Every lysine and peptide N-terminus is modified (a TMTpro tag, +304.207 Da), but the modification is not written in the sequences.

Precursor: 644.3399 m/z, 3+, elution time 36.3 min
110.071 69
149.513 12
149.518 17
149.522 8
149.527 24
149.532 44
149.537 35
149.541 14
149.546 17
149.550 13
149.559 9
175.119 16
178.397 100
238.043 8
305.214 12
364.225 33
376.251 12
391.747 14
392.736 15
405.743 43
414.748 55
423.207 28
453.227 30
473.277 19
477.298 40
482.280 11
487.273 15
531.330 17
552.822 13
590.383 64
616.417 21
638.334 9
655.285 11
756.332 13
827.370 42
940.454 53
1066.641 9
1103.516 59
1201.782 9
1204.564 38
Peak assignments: [(175.119, "y1 +R"), (453.227, "y3 +MF"), (655.285, "y5 +SD"), (756.332, "y6 +T"), (827.370, "y7 +A"), (940.454, "y8 +L"), (1103.516, "y9 +Y"), (1204.564, "y10 +T"), (376.251, "b1 +A"), (477.298, "b2 +T"), (590.383, "b3 +I"), (364.225, "b4 2+ +H"), (414.748, "b5 2+ +T"), (552.822, "b7 2+ +YL"), (405.743, "b5-H2O 2+"), (487.273, "b6-H2O 2+"), (638.334, "prec-H2O 3+"), (110.071, "immonium H"), (305.214, "whole tag")]
Peptide: ATIHTYLATSDMFR - 99%
Chemical formula: C80[13C]7H136N20[15N]2O25S; Order not shown by the fragments: S10-D11, M12-F13

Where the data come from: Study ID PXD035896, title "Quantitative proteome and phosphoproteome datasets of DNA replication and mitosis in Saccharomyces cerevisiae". Taxonomy: Saccharomyces cerevisiae. Digestion protease: trypsin. Note that fragmentation was by HCD.